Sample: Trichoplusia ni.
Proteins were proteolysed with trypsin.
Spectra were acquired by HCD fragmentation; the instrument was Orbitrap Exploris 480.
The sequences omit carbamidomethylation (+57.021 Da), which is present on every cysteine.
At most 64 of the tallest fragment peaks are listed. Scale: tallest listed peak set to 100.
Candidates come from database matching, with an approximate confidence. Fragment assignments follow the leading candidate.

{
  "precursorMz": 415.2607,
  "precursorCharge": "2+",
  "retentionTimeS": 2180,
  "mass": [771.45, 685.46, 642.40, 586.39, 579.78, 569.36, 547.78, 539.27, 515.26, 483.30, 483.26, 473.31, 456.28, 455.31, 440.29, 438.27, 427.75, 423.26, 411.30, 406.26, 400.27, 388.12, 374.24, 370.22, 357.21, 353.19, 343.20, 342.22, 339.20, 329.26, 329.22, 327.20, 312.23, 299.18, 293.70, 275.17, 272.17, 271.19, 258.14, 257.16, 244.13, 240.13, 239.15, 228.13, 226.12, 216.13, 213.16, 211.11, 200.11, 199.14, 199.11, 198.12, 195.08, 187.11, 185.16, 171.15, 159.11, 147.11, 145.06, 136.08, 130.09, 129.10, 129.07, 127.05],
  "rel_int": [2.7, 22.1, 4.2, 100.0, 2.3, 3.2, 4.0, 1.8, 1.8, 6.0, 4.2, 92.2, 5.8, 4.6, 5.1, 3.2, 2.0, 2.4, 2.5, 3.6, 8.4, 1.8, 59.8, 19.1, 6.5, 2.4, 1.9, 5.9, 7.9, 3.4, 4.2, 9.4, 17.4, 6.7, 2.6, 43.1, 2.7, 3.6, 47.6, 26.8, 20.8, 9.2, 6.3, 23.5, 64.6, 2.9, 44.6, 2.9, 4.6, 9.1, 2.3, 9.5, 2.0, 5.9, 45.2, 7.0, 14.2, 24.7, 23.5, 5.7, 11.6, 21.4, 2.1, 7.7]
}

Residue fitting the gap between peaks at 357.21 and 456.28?
Delta = 99.07; match: valine (V) (residue mass 99.07).

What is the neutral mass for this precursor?
828.507 Da [(m/z − 1.00728) × 2].

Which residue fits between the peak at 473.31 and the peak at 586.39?
A gap of 113.08 fits leucine or isoleucine (L/I), residue mass 113.08.

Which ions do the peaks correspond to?
y1 +K = 147.11 | y2 +Q = 275.17 | y3 +V = 374.24 | y4 +V = 473.31 | y5 +I = 586.39 | y5++ = 293.70 | y6 +V = 685.46 | b2 +GS = 145.06 | b3 +V = 244.13 | b4 +I = 357.21 | b5 +V = 456.28 | y1-H2O = 129.10 | y1-NH3 = 130.09 | y2-H2O = 257.16 | y2-NH3 = 258.14 | y5-NH3 = 569.36 | b2-H2O = 127.05 | b3-H2O = 226.12 | b4-H2O = 339.20 | b5-H2O = 438.27 | a3 = 216.13 | a4 = 329.22 | p-H2O++ = 406.26 | internal-SV-CO = 159.11 | internal-VV-CO = 171.15 | internal-VI-CO = 185.16 | internal-SV = 187.11 | internal-VV = 199.14 | internal-VI = 213.16 | internal-VQ = 228.13 | internal-VIV = 312.23 | internal-VVQ = 327.20 | internal-VIVV = 411.30 | internal-IVVQ = 440.29

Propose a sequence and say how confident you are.
GSVIVVQK
Chance of being right: 99%

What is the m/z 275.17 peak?
Peak at m/z 275.17, assigned y2: the last 2 residues (QK), charge 1+.

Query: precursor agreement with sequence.
m/z (calc) = 415.2607; error = -0.1 ppm.